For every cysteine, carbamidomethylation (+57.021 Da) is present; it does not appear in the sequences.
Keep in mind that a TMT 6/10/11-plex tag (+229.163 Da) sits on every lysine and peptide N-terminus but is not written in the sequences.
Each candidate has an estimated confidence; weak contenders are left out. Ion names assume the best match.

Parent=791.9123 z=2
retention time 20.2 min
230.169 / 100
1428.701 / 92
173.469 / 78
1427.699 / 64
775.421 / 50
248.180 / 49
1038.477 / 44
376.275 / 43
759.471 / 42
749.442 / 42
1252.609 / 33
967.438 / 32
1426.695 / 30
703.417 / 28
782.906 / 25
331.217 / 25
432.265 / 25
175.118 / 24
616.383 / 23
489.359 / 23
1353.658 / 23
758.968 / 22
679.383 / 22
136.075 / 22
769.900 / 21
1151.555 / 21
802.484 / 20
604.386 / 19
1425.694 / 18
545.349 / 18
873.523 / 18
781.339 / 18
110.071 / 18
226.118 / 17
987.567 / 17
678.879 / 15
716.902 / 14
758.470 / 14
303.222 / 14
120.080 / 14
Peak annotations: y1 +R (175.118) | y6 (781.339) | y8 +SV (967.438) | y9 +A (1038.477) | y10 +L (1151.555) | y11 +T (1252.609) | b1 +T (331.217) | b2 +T (432.265) | b3 +L (545.349) | b4 +A (616.383) | b5 +S (703.417) | b6 +V (802.484) | b7 +A (873.523) | b8 +N (987.567) | a1 (303.222) | precursor-H2O(2+) (782.906) | Imm-F (120.080) | intact tag (230.169)
First choice: TTLASVANCNFR (near certain, 99%)
Mods: only the fixed ones | Molecular formula: C64[13C]4H112N19[15N]O21S | Calculated monoisotopic mass: 1581.8136 Da | Precursor mass error: -2.3 ppm | Explained intensity: 40% | Backbone bonds with an ion: 9 of 11 | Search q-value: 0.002 | Protein match: WSC domain-containing protein (CTHT_0037010, G0S7P0) | Organism: Chaetomium thermophilum | Measured neutral mass: 1581.810 Da | Cleavage: one end was not made by the enzyme | Order not shown by the fragments: C9-F11

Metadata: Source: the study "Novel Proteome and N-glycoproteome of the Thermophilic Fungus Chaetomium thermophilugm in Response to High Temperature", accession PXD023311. Organism of origin: Thermochaetoides thermophila. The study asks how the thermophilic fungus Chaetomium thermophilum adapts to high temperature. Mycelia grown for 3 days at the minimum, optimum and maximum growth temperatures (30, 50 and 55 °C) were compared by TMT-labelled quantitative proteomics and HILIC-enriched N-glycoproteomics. Sample details: strain: CGMCC 3.17990; material: mycelium; medium: CCM medium; time: 3 days growth; temperature: 30, 50 and 55 °C mixed in one TMT set; fraction: 9. Proteins were cut into peptides with trypsin. MS instrument: Q Exactive Plus | fragmentation: HCD.